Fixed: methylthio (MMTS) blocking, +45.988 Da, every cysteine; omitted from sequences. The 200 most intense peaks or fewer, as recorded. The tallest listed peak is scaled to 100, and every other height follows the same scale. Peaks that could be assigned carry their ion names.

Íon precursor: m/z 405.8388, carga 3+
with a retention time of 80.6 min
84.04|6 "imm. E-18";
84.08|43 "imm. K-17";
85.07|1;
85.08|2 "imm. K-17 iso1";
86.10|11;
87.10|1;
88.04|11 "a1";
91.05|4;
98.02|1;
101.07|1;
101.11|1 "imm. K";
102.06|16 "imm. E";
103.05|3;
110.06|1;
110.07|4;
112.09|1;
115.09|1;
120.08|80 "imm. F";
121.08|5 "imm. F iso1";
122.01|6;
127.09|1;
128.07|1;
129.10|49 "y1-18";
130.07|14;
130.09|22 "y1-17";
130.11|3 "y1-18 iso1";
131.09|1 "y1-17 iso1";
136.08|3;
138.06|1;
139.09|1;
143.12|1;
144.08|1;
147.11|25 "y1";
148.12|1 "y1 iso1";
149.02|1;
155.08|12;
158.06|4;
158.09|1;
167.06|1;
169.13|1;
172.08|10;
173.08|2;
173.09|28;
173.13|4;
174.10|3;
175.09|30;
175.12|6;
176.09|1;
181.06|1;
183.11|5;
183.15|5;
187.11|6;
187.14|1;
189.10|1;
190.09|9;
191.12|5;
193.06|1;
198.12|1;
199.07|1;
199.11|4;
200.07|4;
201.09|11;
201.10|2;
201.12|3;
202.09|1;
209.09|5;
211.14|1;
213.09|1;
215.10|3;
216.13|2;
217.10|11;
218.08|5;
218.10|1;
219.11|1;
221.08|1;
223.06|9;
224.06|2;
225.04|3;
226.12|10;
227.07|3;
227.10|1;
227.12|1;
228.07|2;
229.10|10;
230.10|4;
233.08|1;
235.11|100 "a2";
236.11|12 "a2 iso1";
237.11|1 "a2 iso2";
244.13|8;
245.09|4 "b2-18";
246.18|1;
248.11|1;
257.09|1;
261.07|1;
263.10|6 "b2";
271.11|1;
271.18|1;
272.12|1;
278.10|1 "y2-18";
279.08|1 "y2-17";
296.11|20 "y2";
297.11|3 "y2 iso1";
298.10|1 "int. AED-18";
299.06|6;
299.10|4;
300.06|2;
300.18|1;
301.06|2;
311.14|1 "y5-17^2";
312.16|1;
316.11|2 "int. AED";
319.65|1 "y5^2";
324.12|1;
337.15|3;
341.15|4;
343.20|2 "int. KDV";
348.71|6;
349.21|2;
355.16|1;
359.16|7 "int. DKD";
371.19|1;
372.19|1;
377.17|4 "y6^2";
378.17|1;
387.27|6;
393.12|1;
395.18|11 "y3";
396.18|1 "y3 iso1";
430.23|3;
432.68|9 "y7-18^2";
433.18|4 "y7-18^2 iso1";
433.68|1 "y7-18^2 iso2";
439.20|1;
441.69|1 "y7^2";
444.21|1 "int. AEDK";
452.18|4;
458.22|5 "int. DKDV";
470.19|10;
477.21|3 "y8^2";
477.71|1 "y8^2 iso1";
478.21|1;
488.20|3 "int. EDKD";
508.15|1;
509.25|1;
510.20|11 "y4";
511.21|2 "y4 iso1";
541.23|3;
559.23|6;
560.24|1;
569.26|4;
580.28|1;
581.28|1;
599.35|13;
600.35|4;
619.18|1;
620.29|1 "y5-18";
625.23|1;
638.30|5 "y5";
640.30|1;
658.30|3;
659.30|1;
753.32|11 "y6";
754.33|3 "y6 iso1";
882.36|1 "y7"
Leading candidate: DFAEDKDVCK
Certainty: very strong
Next best: none in contention
Modifications: only the fixed ones
Chemical formula: C50H78N12O19S2
Precursor mass error: -0.2 ppm
Intensity explained: 55%
Cleavages seen: 8 of 9
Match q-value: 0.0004
Peptide ends: one end was not made by the enzyme
Residues the ladder does not order: D1-F2

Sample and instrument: Source organism: Homo sapiens. The sample: strain: MV4-11; material: nuclear extract of leukemia cells; treatment: anti-BRD4 pull-down; extract: BRD4 immunopurification, on-bead digest. Digestion enzyme: trypsin. The instrument in this experiment was Q Exactive; ions were fragmented by HCD.